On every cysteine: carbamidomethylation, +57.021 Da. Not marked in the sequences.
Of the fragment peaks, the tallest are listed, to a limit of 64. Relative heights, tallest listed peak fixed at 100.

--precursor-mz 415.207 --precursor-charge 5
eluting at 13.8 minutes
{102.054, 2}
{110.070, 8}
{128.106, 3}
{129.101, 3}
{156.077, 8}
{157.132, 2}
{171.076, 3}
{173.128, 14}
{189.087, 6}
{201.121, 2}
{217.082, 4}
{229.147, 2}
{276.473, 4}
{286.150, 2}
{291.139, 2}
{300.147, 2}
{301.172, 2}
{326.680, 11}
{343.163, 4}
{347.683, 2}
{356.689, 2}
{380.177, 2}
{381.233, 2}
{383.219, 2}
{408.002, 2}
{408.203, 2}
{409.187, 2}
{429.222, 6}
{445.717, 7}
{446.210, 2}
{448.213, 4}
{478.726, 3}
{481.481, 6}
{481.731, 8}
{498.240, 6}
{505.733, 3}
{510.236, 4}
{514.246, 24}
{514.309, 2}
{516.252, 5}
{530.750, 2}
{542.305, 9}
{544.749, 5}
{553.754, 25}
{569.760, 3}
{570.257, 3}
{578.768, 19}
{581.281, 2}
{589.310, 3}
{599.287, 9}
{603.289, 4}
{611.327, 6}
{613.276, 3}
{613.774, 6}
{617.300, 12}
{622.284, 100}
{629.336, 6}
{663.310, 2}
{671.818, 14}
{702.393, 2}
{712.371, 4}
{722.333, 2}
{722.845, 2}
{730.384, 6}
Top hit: LARGSGSTVSEAECRRAQH
Certainty: secure
Competing matches: none in contention
Matched intensity: 61%
Cleavages seen: 9 of 18
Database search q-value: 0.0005
Protein match: PHD finger protein 24 (PHF24, Q9UPV7)
Taxon: Homo sapiens
Marked peaks:
{102.054, 2} imm E
{110.070, 8} imm H
{128.106, 3} ?
{129.101, 3} ?
{156.077, 8} y1
{157.132, 2} a2
{171.076, 3} int(ST-H2O)
{173.128, 14} ?
{189.087, 6} int(ST)
{201.121, 2} ?
{217.082, 4} int(SE)
{229.147, 2} ?
{276.473, 4} y6^3
{286.150, 2} ?
{291.139, 2} ?
{300.147, 2} ?
{301.172, 2} ?
{326.680, 11} ?
{343.163, 4} y8^3
{347.683, 2} ?
{356.689, 2} b8-H2O^2
{380.177, 2} ?
{381.233, 2} ?
{383.219, 2} ?
{408.002, 2} ?
{408.203, 2} ?
{409.187, 2} ?
{429.222, 6} ?
{445.717, 7} ?
{446.210, 2} ?
{448.213, 4} y11^3
{478.726, 3} y7^2
{481.481, 6} ?
{481.731, 8} ?
{498.240, 6} ?
{505.733, 3} y8-NH3^2
{510.236, 4} ?
{514.246, 24} y8^2
{514.309, 2} a6
{516.252, 5} ?
{530.750, 2} ?
{542.305, 9} b6
{544.749, 5} ?
{553.754, 25} ?
{569.760, 3} y9-H2O^2
{570.257, 3} y9-NH3^2
{578.768, 19} y9^2
{581.281, 2} ?
{589.310, 3} ?
{599.287, 9} ?
{603.289, 4} ?
{611.327, 6} b7-H2O
{613.276, 3} y10-H2O^2
{613.774, 6} y10-NH3^2
{617.300, 12} ?
{622.284, 100} y10^2
{629.336, 6} b7
{663.310, 2} y11-NH3^2
{671.818, 14} y11^2
{702.393, 2} a8
{712.371, 4} b8-H2O
{722.333, 2} ?
{722.845, 2} ?
{730.384, 6} b8

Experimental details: The material is from Homo sapiens. Sample details: material: prefrontal cortex, sarkosyl-insoluble filament extract; clinical group: FTLD-TDP type C; extract: sarkosyl-insoluble, chymotrypsin digest; fraction: 1. Protein cleavage by chymotrypsin. Mass spectrometer: Q Exactive Plus. Fragmentation method: HCD.